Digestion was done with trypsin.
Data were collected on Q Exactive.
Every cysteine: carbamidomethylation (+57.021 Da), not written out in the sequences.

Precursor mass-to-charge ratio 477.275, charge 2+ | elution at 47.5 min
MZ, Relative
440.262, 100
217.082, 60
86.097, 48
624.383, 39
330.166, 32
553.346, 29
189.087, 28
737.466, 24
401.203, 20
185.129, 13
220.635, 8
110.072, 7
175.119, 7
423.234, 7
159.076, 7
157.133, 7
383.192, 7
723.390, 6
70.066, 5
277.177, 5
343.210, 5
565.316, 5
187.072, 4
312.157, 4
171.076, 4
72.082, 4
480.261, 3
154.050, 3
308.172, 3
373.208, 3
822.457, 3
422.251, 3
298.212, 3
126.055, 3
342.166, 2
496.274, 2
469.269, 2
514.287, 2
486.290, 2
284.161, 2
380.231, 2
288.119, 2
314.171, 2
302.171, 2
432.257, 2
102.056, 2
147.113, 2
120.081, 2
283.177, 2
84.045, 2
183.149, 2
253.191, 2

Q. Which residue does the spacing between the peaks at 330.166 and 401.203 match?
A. gap=71.037; residue=alanine (A); residue mass=71.037

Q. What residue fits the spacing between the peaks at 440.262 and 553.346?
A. Gap of 113.084 observed, consistent with residue mass 113.084 for leucine or isoleucine (L/I).

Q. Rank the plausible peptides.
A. SELALPPAR
Conf.: confident, 99%
Alternative assignments: none close

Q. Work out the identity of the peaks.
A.
m/z 440.26: y4
m/z 217.08: b2
m/z 86.10: immonium L/I
m/z 624.38: y6
m/z 330.17: b3
m/z 553.35: y5
m/z 189.09: a2
m/z 737.47: y7
m/z 401.20: b4
m/z 185.13: internal-LA
m/z 220.64: y4^2
m/z 175.12: y1
m/z 423.23: y4-NH3
m/z 157.13: internal-LA-CO
m/z 383.19: b4-H2O
m/z 70.07: immonium P
m/z 277.18: y5^2
m/z 343.21: y3
m/z 312.16: b3-H2O
m/z 373.21: a4
m/z 422.25: y4-H2O
m/z 298.21: internal-LAL
m/z 496.27: b5-H2O
m/z 514.29: b5
m/z 486.29: a5
m/z 314.17: internal-ELA
m/z 302.17: a3
m/z 102.06: immonium E
m/z 84.05: immonium E-H2O